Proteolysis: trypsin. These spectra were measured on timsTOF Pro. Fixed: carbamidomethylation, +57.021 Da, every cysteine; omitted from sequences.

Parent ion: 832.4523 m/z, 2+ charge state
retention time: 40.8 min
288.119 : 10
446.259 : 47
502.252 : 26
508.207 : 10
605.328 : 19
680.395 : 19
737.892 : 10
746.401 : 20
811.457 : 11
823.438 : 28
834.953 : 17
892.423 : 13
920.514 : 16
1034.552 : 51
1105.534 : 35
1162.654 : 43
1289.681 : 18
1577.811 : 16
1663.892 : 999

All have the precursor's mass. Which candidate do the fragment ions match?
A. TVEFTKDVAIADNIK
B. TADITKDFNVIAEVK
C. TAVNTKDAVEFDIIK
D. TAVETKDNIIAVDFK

Option B, TADITKDFNVIAEVK.

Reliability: very high, 99%
Peak annotations: y(4) (446.26); y(9) (1034.55); y(10) (1162.65); y(13)(2+) (746.40); b(3) (288.12); b(5) (502.25); b(10) (1105.53); b(12) (1289.68); y(13)-NH3(2+) (737.89); parent-H2O(2+) (823.44); parent (1663.89)